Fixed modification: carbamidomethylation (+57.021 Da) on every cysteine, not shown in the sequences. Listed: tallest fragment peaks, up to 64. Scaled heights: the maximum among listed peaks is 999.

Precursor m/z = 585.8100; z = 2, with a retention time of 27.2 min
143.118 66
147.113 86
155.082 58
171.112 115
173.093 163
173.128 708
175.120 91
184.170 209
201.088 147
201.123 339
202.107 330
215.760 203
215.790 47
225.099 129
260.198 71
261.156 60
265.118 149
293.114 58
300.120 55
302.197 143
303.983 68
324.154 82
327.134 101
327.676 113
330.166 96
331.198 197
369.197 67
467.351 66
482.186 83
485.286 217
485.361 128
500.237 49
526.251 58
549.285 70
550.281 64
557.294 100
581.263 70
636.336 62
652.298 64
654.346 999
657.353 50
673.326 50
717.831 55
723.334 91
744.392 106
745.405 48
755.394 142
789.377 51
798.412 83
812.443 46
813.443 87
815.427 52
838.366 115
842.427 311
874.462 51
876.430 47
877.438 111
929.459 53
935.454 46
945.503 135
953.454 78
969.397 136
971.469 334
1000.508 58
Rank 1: VAANASAPDLKN
Confidence in the match: 0.90
PTMs: none; Elemental formula: C49H83N15O18; Precursor mass error: +1.2 ppm; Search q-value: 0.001; Protein's organism: Bos taurus; Order not shown by the fragments: V1-A2, A7-L10, K11-N12
Peak annotations:
ion	m/z
a2+	143.12
b2+	171.11
y2+	261.16
y6+	657.35
y7+	744.39
y8-NH3+	798.41
y8+	815.43
y9+	929.46
y10+	1000.51

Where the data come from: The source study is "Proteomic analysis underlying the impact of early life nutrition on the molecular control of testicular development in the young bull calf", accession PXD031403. The material is from Bos taurus. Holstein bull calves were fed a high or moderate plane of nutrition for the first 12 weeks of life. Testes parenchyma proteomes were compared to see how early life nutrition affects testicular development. Sample conditions: material: testes parenchyma. Protein cleavage by trypsin. Spectra from Q Exactive, fragmentation method HCD.